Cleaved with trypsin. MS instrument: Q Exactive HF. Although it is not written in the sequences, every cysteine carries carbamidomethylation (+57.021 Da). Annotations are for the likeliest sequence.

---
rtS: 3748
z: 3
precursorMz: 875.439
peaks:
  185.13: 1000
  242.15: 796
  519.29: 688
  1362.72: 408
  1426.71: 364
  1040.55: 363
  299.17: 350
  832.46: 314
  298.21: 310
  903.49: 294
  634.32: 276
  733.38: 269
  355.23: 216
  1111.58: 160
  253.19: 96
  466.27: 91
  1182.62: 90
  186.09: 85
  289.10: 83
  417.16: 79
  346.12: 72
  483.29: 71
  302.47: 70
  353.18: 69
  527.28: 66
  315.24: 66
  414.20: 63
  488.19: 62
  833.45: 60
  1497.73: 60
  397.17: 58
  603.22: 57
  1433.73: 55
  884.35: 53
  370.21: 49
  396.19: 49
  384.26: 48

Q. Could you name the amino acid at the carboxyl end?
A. R (arginine).

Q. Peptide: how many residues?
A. It contains 26 residues.

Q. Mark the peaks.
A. 519.29: y5, 634.32: y6 +D, 733.38: y7 +V, 832.46: y8 +V, 903.49: y9 +A, 1040.55: y10 +H, 1111.58: y11 +A, 1182.62: y12 +A, 1426.71: y14 +PM[Oxidation], 185.13: b2 +AI, 298.21: b3 +L, 483.29: b5 +QG, 466.27: b5-17, 186.09: internal QG, 242.15: internal LQ, 289.10: internal CQ, 299.17: internal LQG, 346.12: internal GCQ, 355.23: internal ILQ, 414.20: internal QGLD, 417.16: internal AGCQ

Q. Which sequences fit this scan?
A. {"AILQGLDAGCQAPM[Oxidation]AAHAVVDGSSIR": "99%"}

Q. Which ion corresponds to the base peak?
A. The peak at m/z 185.13 is b2: the first 2 residues (AI), charge 1+.